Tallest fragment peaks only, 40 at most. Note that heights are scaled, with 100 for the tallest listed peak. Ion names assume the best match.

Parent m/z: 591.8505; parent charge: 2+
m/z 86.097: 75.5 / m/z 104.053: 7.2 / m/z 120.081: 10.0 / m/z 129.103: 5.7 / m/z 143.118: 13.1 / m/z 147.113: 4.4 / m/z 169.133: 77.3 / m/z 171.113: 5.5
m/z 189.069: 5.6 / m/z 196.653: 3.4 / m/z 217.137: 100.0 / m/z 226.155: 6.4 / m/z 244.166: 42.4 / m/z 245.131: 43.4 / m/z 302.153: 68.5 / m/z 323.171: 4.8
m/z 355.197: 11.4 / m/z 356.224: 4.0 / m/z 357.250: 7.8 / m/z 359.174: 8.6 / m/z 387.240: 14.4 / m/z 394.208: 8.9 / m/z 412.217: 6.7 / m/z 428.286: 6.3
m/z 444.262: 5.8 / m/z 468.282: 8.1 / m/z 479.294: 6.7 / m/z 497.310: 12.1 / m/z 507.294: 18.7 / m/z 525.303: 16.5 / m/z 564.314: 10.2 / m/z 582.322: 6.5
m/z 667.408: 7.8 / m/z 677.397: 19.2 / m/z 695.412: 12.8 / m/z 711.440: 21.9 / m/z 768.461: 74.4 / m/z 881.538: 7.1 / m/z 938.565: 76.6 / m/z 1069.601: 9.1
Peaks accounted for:
y1 147.113
y2 244.166
y3 357.250
y4 428.286
y7 711.440
y7++ 356.224
y8 768.461
y9 881.538
y10 938.565
y11 1069.601
b2 245.131
b3 302.153
y1-H2O 129.103
y2-H2O 226.155
a2 217.137
internal GI-CO 143.118
internal GI 171.113
internal MG 189.069
internal IGPS 355.197
internal MGIG 359.174
internal PSVAI 468.282
immonium L/I 86.097
immonium M 104.053
Matches:
  IMGIGPSVAIPK | confident, 99%
Elemental formula: C54H95N13O14S | Calculated monoisotopic mass: 1181.6842 Da | Precursor mass error: +1.9 ppm | Share of listed intensity explained: 72% | Bonds covered: 9 of 11

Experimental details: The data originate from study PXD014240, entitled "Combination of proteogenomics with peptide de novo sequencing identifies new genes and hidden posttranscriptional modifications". Source organism: Sordaria macrospora. Sample details: strain: R19027 (wild type); genotype: wild type; genome: PRJNA391581; material: mycelium; time: 7 days; medium: BMM liquid medium; method: trypsin digestion, pH 8. Cleavage enzyme: trypsin.